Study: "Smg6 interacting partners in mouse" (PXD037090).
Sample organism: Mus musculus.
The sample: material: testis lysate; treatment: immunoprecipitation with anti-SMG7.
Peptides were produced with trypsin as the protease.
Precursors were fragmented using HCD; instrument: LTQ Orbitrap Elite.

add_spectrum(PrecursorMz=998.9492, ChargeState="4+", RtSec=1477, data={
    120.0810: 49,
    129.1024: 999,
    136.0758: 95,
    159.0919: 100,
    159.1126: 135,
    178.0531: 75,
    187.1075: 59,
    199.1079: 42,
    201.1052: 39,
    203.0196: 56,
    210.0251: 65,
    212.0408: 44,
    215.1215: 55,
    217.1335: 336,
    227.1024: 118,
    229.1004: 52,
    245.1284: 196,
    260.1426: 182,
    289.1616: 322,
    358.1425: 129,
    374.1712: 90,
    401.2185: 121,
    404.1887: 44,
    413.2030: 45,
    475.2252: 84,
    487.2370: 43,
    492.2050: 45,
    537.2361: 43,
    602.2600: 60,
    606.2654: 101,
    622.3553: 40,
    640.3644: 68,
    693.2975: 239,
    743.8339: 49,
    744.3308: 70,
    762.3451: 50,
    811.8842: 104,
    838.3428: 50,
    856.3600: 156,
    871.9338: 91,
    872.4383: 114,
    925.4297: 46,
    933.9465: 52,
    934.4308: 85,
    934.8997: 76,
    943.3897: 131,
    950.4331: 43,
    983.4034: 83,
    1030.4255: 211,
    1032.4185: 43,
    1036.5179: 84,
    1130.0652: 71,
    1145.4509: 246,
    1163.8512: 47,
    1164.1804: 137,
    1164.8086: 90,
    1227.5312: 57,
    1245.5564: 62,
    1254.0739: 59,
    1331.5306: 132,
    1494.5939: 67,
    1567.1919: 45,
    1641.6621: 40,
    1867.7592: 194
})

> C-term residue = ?
Arginine, symbol R.

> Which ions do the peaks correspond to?
289.1616: y2
404.1887: y3
475.2252: y4
606.2654: y5
693.2975: y6
856.3600: y7
943.3897: y8
1030.4255: y9
1145.4509: y10
1331.5306: y11
1494.5939: y12
1641.6621: y13
1867.7592: y15
1163.8512: y29(3+)
260.1426: b2
743.8339: b12(2+)
838.3428: y7-18
1245.5564: y21-17(2+)
487.2370: b4-17
358.1425: internal PME
374.1712: internal PEF
413.2030: internal PSEV
537.2361: internal PEFY
602.2600: internal PFPME
640.3644: internal PSEVKV
120.0810: imm F
136.0758: imm Y
159.0919: imm W
744.3308: b12(2+) M+1
1164.1804: y29(3+) M+1

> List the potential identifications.
MKPFPMEPYNHNPSEVKVPEFYWDSSYSMADNR (prob. 0.98)

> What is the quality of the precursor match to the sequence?
Calc. m/z 998.9484, error +0.8 ppm.